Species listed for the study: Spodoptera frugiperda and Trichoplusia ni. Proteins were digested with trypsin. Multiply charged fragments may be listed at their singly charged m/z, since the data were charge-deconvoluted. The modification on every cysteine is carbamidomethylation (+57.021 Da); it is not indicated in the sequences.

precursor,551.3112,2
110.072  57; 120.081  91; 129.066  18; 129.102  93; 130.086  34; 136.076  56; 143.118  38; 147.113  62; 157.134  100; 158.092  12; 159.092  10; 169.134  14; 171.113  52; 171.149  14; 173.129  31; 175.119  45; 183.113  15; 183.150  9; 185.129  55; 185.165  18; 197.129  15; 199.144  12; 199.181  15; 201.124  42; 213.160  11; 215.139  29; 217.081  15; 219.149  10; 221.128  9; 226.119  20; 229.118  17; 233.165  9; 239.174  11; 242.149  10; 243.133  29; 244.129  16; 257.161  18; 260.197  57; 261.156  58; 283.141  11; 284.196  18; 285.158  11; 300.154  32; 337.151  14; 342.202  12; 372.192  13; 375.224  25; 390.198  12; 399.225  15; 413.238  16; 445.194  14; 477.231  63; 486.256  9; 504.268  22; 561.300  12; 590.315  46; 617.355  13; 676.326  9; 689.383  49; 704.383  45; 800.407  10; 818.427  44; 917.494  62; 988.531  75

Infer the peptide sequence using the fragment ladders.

Precursor m/z 551.3112 at 2+ works out to 1100.608 Da neutral mass.

Take water plus a proton (19.018) as the start and read the y series from the C-terminus:
y1 147.113: +128.095 = K
y2 260.197: +113.084 = L/I
y3 375.224: +115.027 = D
y4 504.268: +129.044 = E
y5 617.355: +113.087 = L/I
y6 704.383: +87.028 = S
y? 917.494: +213.111 = a mass that would fit G + R, or N + V
y? 988.531: +71.037 = A
Step from the final y ion to the whole peptide (MH+): 113.08 = L/I

b series, read from the N-terminus, starting from a proton (1.007):
b2 185.129: +184.122 = a mass that would fit A + L/I
b3 242.149: +57.020 = G

Joining the ladders at b 242.149 and y 704.383: 156.09 = a mass that would fit R, or G + V

Partial sequence: LAG[156.09 Da]SLEDLK. Read L as L or I.

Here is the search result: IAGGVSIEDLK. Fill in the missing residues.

The gap of 156.09 is GV, calculated 156.090.
The peptide's calculated mass is 1100.608 Da.

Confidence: high
Ions assigned: y1 147.113, y2 260.197, y3 375.224, y4 504.268, y5 617.355, y6 704.383, y9 917.494, y10 988.531, b2 185.129, b3 242.149, y1-H2O 129.102, y1-NH3 130.086, y4-H2O 486.256, a2 157.134, internal GVS-H2O 226.119, internal GVS 244.129, internal AGGV 285.158, internal SIED 445.194